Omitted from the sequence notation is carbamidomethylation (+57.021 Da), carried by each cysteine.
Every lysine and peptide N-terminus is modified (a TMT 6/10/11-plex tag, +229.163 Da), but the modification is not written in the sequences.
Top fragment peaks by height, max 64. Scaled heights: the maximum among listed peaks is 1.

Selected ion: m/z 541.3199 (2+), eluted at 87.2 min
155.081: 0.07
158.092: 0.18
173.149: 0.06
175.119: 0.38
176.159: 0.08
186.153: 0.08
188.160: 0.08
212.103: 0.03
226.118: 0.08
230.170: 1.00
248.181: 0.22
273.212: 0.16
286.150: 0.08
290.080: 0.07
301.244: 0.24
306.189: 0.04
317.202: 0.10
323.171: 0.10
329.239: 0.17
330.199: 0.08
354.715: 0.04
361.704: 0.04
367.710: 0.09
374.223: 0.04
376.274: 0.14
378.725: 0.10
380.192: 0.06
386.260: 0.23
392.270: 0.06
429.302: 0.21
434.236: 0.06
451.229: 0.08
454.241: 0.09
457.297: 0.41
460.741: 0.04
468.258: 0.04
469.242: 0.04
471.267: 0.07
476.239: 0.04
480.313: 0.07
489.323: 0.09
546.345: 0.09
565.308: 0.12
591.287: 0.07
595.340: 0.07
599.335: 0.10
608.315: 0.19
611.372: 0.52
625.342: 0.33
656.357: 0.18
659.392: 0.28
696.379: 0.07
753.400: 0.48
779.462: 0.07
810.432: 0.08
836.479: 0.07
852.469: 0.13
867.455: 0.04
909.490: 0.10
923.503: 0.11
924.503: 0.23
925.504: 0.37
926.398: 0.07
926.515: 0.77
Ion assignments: 158.092 y1-NH3, 175.119 y1, 226.118 int(GAP), 230.170 intact tag, 286.150 y3-NH3, 301.244 a1, 323.171 int(APGP), 329.239 b1, 380.192 int(PGPAG), 386.260 b2, 429.302 a3, 451.229 int(PGPAGA), 454.241 y5-NH3, 457.297 b3, 471.267 y5, 608.315 y7-NH3, 611.372 b5, 625.342 y7, 696.379 y8, 753.400 y9, 779.462 b7, 836.479 b8
Peptide: VGAPGPAGAR (almost certain, 99%)
Monoisotopic mass: 1080.6243 Da
Mass error: +0.9 ppm
Intensity explained: 52%
Bonds covered: 7 of 9
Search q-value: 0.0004
Taxon: Homo sapiens
Observed mass: 1080.625 Da
Stretches of unproven order: P4-G5, P6-A7

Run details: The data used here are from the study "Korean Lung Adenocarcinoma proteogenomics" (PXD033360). Sampled organism(s): Homo sapiens. Recorded for this sample: material: lung tissue; clinical group: never-smoker lung adenocarcinoma without EGFR or ALK alteration; extract: tryptic peptides, high-pH reversed-phase fraction, global proteome; fraction: 16. Proteins were cut into peptides with trypsin. Setup: Q Exactive, HCD.